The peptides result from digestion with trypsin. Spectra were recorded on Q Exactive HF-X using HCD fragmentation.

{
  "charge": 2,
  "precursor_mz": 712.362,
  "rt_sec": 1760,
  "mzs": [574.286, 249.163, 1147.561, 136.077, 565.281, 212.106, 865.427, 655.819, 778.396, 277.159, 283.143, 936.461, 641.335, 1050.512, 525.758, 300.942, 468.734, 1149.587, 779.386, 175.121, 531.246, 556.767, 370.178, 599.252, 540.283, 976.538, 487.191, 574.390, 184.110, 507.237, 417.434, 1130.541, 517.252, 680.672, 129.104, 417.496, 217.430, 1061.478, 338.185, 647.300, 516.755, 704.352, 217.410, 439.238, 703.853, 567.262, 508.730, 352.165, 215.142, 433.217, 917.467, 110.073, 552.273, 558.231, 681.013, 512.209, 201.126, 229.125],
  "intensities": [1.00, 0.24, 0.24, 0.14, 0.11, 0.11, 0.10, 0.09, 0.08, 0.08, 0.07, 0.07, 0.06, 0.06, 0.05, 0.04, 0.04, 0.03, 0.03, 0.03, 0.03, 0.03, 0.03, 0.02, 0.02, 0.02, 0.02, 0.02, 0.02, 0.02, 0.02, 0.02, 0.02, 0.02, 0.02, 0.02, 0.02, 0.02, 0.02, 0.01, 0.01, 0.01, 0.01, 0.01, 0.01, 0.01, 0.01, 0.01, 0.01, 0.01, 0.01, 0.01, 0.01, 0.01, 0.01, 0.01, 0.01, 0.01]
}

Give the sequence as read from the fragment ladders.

The precursor at m/z 712.362, charge 2+, has a neutral mass of 1422.709 Da.

Reading from the C-terminal end, the y series starts at water plus a proton (19.018):
y1 175.121: +156.103 = R
y2 338.185: +163.064 = Y
y3 439.238: +101.053 = T
y4 540.283: +101.045 = T
y5 641.335: +101.052 = T
y6 778.396: +137.061 = H
y7 865.427: +87.031 = S
y8 936.461: +71.034 = A
y9 1050.512: +114.051 = N
y10 1147.561: +97.049 = P
MH+ minus the last y ion: 276.16 = possibly L/I + Y (order not shown)

The steps fix <276.16>PNASHTTTYR, where a mass stands for residues that they leave open.

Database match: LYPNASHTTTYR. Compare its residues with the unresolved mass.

Gap 276.16 -> LY (276.147)
Whole peptide: calculated 1422.689 Da, measured 1422.709.

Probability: 99%
Marked peaks:
mz,ion
574.286,y10^2
249.163,a2
1147.561,y10
136.077,imm. Y
565.281,y10-H2O^2
212.106,int. PN
865.427,y7
655.819,y11^2
778.396,y6
277.159,b2
283.143,int. PNA
936.461,y8
641.335,y5
1050.512,y9
525.758,y9^2
468.734,y8^2
175.121,y1
370.178,int. PNAS
540.283,y4
184.110,int. PN-CO
507.237,int. PNASH
1130.541,y10-NH3
517.252,y9-NH3^2
338.185,y2
647.300,y11-NH3^2
516.755,y9-H2O^2
704.352,prec-NH3^2+i
439.238,y3
703.853,prec-NH3^2
433.217,y7^2
110.073,imm. H